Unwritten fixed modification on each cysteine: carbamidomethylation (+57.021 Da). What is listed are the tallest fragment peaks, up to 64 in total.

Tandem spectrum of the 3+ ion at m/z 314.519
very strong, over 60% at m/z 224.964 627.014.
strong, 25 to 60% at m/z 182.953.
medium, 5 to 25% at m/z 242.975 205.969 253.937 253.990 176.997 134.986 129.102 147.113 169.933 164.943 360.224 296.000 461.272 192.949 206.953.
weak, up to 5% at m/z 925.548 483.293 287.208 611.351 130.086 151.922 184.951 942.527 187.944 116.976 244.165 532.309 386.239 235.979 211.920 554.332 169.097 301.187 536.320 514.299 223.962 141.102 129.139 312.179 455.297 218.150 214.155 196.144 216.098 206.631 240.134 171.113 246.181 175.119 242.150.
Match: [Delta:H(2)C(2)]-KSAPATGGVK
Estimated probability: 35%
Other possibilities: other, 65%
Observed mass: 940.535 Da
Peaks accounted for:
  129.102 y1-H2O
  147.113 y1
  360.224 y4
  461.272 y5
  611.351 y7-H2O
  130.086 y1-NH3
  532.309 y6
  514.299 y6-H2O
  214.155 a2
  246.181 y2
  242.150 b2

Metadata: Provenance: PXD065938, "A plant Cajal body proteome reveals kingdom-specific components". The sample was obtained from Nicotiana benthamiana. Sample details: material: leaf nuclear fractions and isolated Cajal bodies; extract: fluorescence-activated sorted nuclei and particles, crosslink reversed; method: label-free, Orbitrap Exploris 480, top20 HCD; pooled peak list. Digest: trypsin. The peak lists were processed by MaxQuant, which moves fragments of known charge to their 1+ m/z.